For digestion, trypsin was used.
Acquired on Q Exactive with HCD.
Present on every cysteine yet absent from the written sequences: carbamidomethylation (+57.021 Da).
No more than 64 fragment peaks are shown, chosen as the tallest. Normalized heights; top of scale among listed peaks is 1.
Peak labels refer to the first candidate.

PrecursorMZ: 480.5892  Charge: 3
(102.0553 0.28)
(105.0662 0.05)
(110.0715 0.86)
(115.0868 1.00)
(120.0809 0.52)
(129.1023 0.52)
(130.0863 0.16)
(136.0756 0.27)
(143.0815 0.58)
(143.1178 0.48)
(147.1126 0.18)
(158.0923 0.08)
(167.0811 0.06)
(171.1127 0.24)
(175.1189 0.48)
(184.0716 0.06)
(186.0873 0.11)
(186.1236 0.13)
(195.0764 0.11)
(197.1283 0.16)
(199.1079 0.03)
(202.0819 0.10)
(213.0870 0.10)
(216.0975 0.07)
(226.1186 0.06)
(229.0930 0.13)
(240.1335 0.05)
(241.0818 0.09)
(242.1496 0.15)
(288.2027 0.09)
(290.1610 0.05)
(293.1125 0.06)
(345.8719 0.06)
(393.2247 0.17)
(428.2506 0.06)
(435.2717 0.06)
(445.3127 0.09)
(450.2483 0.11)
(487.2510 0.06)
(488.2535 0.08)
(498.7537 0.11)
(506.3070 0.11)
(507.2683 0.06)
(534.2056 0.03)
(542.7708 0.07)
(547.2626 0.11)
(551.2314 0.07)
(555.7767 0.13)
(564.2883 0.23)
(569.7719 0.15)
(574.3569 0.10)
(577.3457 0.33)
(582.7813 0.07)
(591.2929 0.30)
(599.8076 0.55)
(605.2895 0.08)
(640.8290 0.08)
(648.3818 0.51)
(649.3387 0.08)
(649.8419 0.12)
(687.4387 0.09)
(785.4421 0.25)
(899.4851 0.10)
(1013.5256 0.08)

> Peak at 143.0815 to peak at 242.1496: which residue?
The gap is 99.0681, which matches valine (V), residue mass 99.0684.

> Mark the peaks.
110.0715 Imm-H
115.0868 a2
120.0809 Imm-F
143.0815 b2
143.1178 internal AV-CO
158.0923 y1-NH3
171.1127 internal AV
175.1189 y1
186.0873 internal AN
229.0930 internal NN
242.1496 b3
288.2027 y2
393.2247 y7²⁺
435.2717 y3
450.2483 y8²⁺
498.7537 y9-NH3²⁺
506.3070 y4
507.2683 y9²⁺
555.7767 y10-NH3²⁺
564.2883 y10²⁺
577.3457 y5
591.2929 y11-NH3²⁺
599.8076 y11²⁺
640.8290 y12-NH3²⁺
648.3818 y6
649.3387 y12²⁺
649.8419 y12²⁺ 13C
785.4421 y7
899.4851 y8
1013.5256 y9

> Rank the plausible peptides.
1) AAVANNNHAAAFIR 0.99

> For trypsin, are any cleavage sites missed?
Zero.

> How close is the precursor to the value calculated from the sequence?
The theoretical m/z is 480.5883, which gives an error of +2.0 ppm.

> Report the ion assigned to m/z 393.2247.
m/z 393.2247 is labelled y7²⁺, which refers to the last 7 residues (HAAAFIR), charge 2+.